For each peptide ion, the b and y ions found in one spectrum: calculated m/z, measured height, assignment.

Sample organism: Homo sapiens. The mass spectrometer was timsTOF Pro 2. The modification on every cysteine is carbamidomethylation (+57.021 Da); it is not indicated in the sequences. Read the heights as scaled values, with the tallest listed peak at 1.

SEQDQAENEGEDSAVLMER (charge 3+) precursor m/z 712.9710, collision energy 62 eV
m/z 345.1405 (1.000) <b3> / m/z 435.2020 (0.609) <y3> / m/z 460.1674 (0.891) <b4> / m/z 548.2861 (0.457) <y4> / m/z 588.2260 (0.685) <b5> / m/z 647.3545 (0.511) <y5> / m/z 659.2631 (0.826) <b6> / m/z 718.3916 (0.696) <y6>
m/z 788.3057 (0.565) <b7> / m/z 805.4236 (0.315) <y7> / m/z 902.3486 (0.120) <b8> / m/z 920.4506 (0.304) <y8> / m/z 1049.4932 (0.359) <y9> / m/z 1106.5146 (0.326) <y10> / m/z 1349.6002 (0.272) <y12>

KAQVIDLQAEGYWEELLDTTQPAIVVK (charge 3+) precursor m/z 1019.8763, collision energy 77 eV
m/z 246.1812 (0.523) <y2> / m/z 328.1979 (0.100) <b3> / m/z 345.2496 (1.000) <y3> / m/z 427.2664 (0.362) <b4> / m/z 458.3337 (0.169) <y4> / m/z 529.3708 (0.423) <y5> / m/z 540.3504 (0.500) <b5> / m/z 626.4236 (0.077) <y6>
m/z 655.3774 (0.469) <b6> / m/z 658.8459 (0.385) <b12²⁺> / m/z 768.4614 (0.438) <b7> / m/z 816.4069 (0.431) <b14²⁺> / m/z 855.5298 (0.315) <y8> / m/z 896.5200 (0.385) <b8> / m/z 967.5571 (0.323) <b9> / m/z 1071.6045 (0.369) <y10>
m/z 1081.5544 (0.161) <y19²⁺> / m/z 1096.5997 (0.331) <b10> / m/z 1153.6212 (0.323) <b11> / m/z 1184.6885 (0.315) <y11> / m/z 1297.7726 (0.069) <y12> / m/z 1300.6476 (0.461) <b23²⁺> / m/z 1316.6844 (0.315) <b12> / m/z 1502.7638 (0.085) <b13>
m/z 1905.0004 (0.500) <y16>

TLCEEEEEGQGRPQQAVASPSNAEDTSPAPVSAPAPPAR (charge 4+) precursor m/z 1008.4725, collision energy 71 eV
m/z 172.1080 (0.304) <y3²⁺> / m/z 215.1390 (0.269) <b2> / m/z 343.2088 (0.203) <y3> / m/z 375.1697 (0.414) <b3> / m/z 440.2616 (0.238) <y4> / m/z 481.7745 (0.322) <y10²⁺> / m/z 504.2122 (0.304) <b4> / m/z 511.2987 (0.220) <y5>
m/z 565.8195 (0.467) <y12²⁺> / m/z 608.3515 (0.256) <y6> / m/z 609.3355 (0.317) <y13²⁺> / m/z 633.2549 (0.449) <b5> / m/z 679.3886 (0.357) <y7> / m/z 709.7963 (0.357) <b12²⁺> / m/z 717.3728 (0.330) <y15²⁺> / m/z 762.2974 (0.115) <b6>
m/z 766.4206 (0.357) <y8> / m/z 822.3519 (0.203) <b14²⁺> / m/z 865.4890 (0.145) <y9> / m/z 886.3812 (0.348) <b15²⁺> / m/z 891.3400 (0.198) <b7> / m/z 962.5418 (1.000) <y10> / m/z 966.4765 (0.260) <y20²⁺> / m/z 971.4340 (0.379) <b17²⁺>
m/z 1033.5789 (0.194) <y11> / m/z 1050.4685 (0.247) <b19²⁺> / m/z 1130.5638 (0.273) <y24²⁺> / m/z 1130.6317 (0.445) <y12> / m/z 1142.5110 (0.119) <b21²⁺> / m/z 1194.5931 (0.044) <y25²⁺> / m/z 1205.4626 (0.216) <b10> / m/z 1217.6637 (0.401) <y13>
m/z 1235.0510 (0.044) <b23²⁺> / m/z 1318.7114 (0.119) <y14> / m/z 1418.5852 (0.110) <b12> / m/z 1570.7714 (0.203) <y32²⁺> / m/z 1633.8180 (0.198) <y17> / m/z 1643.6965 (0.106) <b14> / m/z 1771.7551 (0.053) <b15> / m/z 1842.7922 (0.128) <b16>
m/z 1941.8607 (0.163) <b17>

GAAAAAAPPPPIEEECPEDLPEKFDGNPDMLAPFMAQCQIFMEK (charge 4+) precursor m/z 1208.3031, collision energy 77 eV
m/z 200.1030 (0.608) <b3> / m/z 271.1401 (0.763) <b4> / m/z 276.1554 (0.495) <y2> / m/z 334.1778 (0.557) <y5²⁺> / m/z 342.1772 (0.320) <b5> / m/z 407.1959 (0.752) <y3> / m/z 413.2143 (0.845) <b6> / m/z 484.2514 (1.000) <b7>
m/z 542.2517 (0.247) <y8²⁺> / m/z 554.2643 (0.536) <y4> / m/z 581.3042 (0.619) <b8> / m/z 667.3484 (0.587) <y5> / m/z 765.3511 (0.639) <y12²⁺> / m/z 795.4069 (0.247) <y6> / m/z 800.8697 (0.763) <y13²⁺> / m/z 857.4117 (0.587) <y14²⁺>
m/z 955.4376 (0.701) <y7> / m/z 985.5466 (0.371) <b12> / m/z 1083.4962 (0.516) <y8> / m/z 1154.5333 (0.124) <y9> / m/z 1171.0544 (0.237) <b23²⁺> / m/z 1245.5516 (0.577) <y21²⁺> / m/z 1285.5737 (0.217) <y10> / m/z 1372.6743 (0.309) <b15>
m/z 1432.6422 (0.247) <y11> / m/z 1529.6949 (0.701) <y12> / m/z 1532.7050 (0.247) <b16> / m/z 1600.7321 (0.217) <y13> / m/z 1649.7500 (0.402) <y28²⁺> / m/z 1651.2550 (0.268) <b32²⁺> / m/z 1713.8162 (0.340) <y14> / m/z 1729.7654 (0.320) <y29²⁺>
m/z 1959.8835 (0.474) <y16> / m/z 1986.9114 (0.546) <b20>

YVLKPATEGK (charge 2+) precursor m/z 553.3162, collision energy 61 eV
m/z 204.1343 (0.163) <y2> / m/z 263.1390 (0.062) <b2> / m/z 333.1768 (0.205) <y3> / m/z 434.2245 (0.239) <y4> / m/z 505.2617 (0.046) <y5> / m/z 602.3144 (1.000) <y6> / m/z 730.4094 (0.154) <y7> / m/z 773.4556 (0.033) <b7>
m/z 843.4935 (0.107) <y8> / m/z 942.5619 (0.074) <y9>

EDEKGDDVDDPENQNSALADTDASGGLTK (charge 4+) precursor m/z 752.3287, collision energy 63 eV
m/z 248.1605 (0.438) <y2> / m/z 374.1194 (0.521) <b3> / m/z 374.6954 (0.554) <y8²⁺> / m/z 475.2875 (0.463) <y5> / m/z 633.3566 (0.471) <y7> / m/z 729.7788 (1.000) <b13²⁺> / m/z 748.3835 (0.604) <y8> / m/z 789.2897 (0.496) <b7>
m/z 849.4312 (0.413) <y9> / m/z 888.3582 (0.355) <b8> / m/z 964.4582 (0.306) <y10> / m/z 1003.3851 (0.182) <b9> / m/z 1035.4952 (0.347) <y11> / m/z 1118.4120 (0.182) <b10> / m/z 1148.5793 (0.149) <y12> / m/z 1458.5503 (0.364) <b13>

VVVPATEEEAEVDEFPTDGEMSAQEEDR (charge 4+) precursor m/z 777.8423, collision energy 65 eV
m/z 175.1190 (0.414) <y1> / m/z 199.1441 (0.362) <b2> / m/z 290.1459 (0.644) <y2> / m/z 298.2125 (0.431) <b3> / m/z 395.2653 (0.310) <b4> / m/z 417.6830 (0.471) <y7²⁺> / m/z 419.1885 (0.316) <y3> / m/z 466.3024 (0.374) <b5>
m/z 483.2033 (0.270) <y8²⁺> / m/z 548.2311 (0.523) <y4> / m/z 567.3501 (0.241) <b6> / m/z 676.2897 (0.460) <y5> / m/z 684.2726 (0.471) <y12²⁺> / m/z 696.3926 (0.247) <b7> / m/z 732.7990 (1.000) <y13²⁺> / m/z 747.3268 (0.908) <y6>
m/z 806.3332 (0.276) <y14²⁺> / m/z 825.4352 (0.333) <b8> / m/z 834.3588 (0.396) <y7> / m/z 870.8545 (0.419) <y15²⁺> / m/z 954.4778 (0.362) <b9> / m/z 965.3993 (0.408) <y8> / m/z 1025.5150 (0.345) <b10> / m/z 1094.4419 (0.236) <y9>
m/z 1151.4634 (0.270) <y10> / m/z 1154.5576 (0.316) <b11> / m/z 1266.4902 (0.489) <y11> / m/z 1271.5060 (0.253) <y22²⁺> / m/z 1367.5380 (0.540) <y12> / m/z 1464.5907 (0.264) <y13> / m/z 1644.7639 (0.218) <b15> / m/z 1954.7971 (0.241) <y17>

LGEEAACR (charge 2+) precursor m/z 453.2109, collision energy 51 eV
m/z 171.1128 (0.127) <b2> / m/z 175.1190 (0.276) <y1> / m/z 335.1496 (0.396) <y2> / m/z 406.1867 (0.167) <y3> / m/z 429.1980 (0.155) <b4> / m/z 477.2238 (1.000) <y4> / m/z 606.2664 (0.641) <y5> / m/z 735.3090 (0.291) <y6>
m/z 792.3305 (0.514) <y7>

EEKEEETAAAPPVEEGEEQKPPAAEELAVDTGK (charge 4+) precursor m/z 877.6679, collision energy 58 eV
m/z 305.1819 (0.533) <y3> / m/z 420.2089 (0.421) <y4> / m/z 473.7036 (0.570) <b8²⁺> / m/z 509.2222 (0.523) <b9²⁺> / m/z 516.2300 (0.243) <b4> / m/z 519.2773 (0.439) <y5> / m/z 590.3144 (0.860) <y6> / m/z 593.2672 (0.514) <b11²⁺>
m/z 649.3353 (0.907) <y13²⁺> / m/z 703.3985 (0.346) <y7> / m/z 774.3152 (0.346) <b6> / m/z 832.4411 (0.477) <y8> / m/z 875.3629 (0.402) <b7> / m/z 934.9655 (0.776) <y18²⁺> / m/z 946.4000 (0.299) <b8> / m/z 1017.4371 (0.084) <b9>
m/z 1032.5208 (0.215) <y10> / m/z 1064.0081 (1.000) <y20²⁺> / m/z 1088.4742 (0.383) <b10> / m/z 1162.0686 (0.486) <y22²⁺> / m/z 1210.5950 (0.439) <y23²⁺> / m/z 1868.9236 (0.122) <y18>

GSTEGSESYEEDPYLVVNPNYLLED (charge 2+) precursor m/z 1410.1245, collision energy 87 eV
m/z 263.0874 (0.496) <y2> / m/z 375.1510 (0.525) <b4> / m/z 376.1714 (0.431) <y3> / m/z 432.1725 (0.336) <b5> / m/z 489.2555 (0.730) <y4> / m/z 519.2045 (0.277) <b6> / m/z 648.2471 (0.387) <b7> / m/z 652.3188 (0.445) <y5>
m/z 735.2792 (0.511) <b8> / m/z 766.3618 (0.073) <y6> / m/z 863.4146 (0.898) <y7> / m/z 898.3425 (0.591) <b9> / m/z 977.4575 (1.000) <y8> / m/z 1027.3851 (0.416) <b10> / m/z 1076.5259 (0.584) <y9> / m/z 1156.4276 (0.401) <b11>
m/z 1175.5942 (0.584) <y10> / m/z 1271.4546 (0.314) <b12> / m/z 1288.6783 (0.445) <y11> / m/z 1531.5707 (0.168) <b14> / m/z 1548.7944 (0.591) <y13> / m/z 1644.6548 (0.343) <b15> / m/z 1663.8214 (0.365) <y14> / m/z 1743.7231 (0.277) <b16>
m/z 1792.8640 (0.569) <y15> / m/z 1842.7916 (0.255) <b17> / m/z 1921.9066 (0.080) <y16> / m/z 1956.8345 (0.204) <b18>

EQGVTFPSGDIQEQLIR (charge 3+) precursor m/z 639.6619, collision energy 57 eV
m/z 175.1190 (0.161) <y1> / m/z 258.1085 (0.227) <b2> / m/z 288.2030 (0.198) <y2> / m/z 315.1299 (0.236) <b3> / m/z 401.2871 (0.615) <y3> / m/z 414.1983 (0.236) <b4> / m/z 515.2460 (0.250) <b5> / m/z 529.3456 (0.391) <y4>
m/z 628.3357 (0.359) <y11²⁺> / m/z 658.3882 (1.000) <y5> / m/z 662.3144 (0.443) <b6> / m/z 701.8699 (0.175) <y12²⁺> / m/z 752.3937 (0.167) <y13²⁺> / m/z 786.4468 (0.859) <y6> / m/z 846.3992 (0.149) <b8> / m/z 899.5309 (0.405) <y7>
m/z 1014.5579 (0.175) <y8> / m/z 1018.4476 (0.072) <b10> / m/z 1071.5793 (0.445) <y9> / m/z 1131.5317 (0.101) <b11> / m/z 1158.6113 (0.161) <y10> / m/z 1255.6641 (0.227) <y11> / m/z 1402.7325 (0.055) <y12>